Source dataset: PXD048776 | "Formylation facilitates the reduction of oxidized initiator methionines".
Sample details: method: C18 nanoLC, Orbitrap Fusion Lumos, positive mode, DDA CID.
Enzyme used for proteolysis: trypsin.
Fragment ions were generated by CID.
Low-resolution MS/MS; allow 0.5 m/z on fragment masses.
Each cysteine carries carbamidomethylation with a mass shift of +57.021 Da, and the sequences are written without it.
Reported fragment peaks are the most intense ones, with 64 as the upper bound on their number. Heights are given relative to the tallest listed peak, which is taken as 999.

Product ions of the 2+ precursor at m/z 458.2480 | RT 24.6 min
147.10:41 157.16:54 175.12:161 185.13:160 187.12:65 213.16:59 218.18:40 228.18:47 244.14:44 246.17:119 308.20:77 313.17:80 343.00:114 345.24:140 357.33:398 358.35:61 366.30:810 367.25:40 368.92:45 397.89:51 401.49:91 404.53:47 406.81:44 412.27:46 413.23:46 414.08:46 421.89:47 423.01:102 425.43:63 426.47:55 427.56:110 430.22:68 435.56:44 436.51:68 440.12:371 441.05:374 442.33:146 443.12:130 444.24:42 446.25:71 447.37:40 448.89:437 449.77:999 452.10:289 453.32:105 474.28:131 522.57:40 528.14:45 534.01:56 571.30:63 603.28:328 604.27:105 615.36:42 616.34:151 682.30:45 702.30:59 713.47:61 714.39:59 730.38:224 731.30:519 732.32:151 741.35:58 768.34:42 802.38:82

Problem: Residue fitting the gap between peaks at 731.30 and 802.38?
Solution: The gap amounts to 71.08; the matching residue is alanine (A) at residue mass 71.04.

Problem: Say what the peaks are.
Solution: 175.12 y1 +R, 345.24 y3 +GI, 474.28 y4 +E, 603.28 y5 +E, 731.30 y6 +Q, 366.30 y6 2+, 802.38 y7 +A, 185.13 b2 +LA, 313.17 b3 +Q, 442.33 b4 +E, 571.30 b5 +E, 741.35 b7 +GI, 357.33 y6-H2O 2+, 448.89 precursor-H2O 2+, 604.27 y5 iso1, 732.32 y6 iso1

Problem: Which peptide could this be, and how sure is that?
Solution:
  LAQEEGIR | very high

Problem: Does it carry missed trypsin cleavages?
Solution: Count: 0.

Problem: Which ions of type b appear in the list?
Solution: b2, b3, b4, b5 and b7.

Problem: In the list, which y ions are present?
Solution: y1, y3, y4, y5, y6 and y7.

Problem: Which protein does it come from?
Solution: D-serine dehydratase (dsdA, Q8XCK5), residues 375 to 382.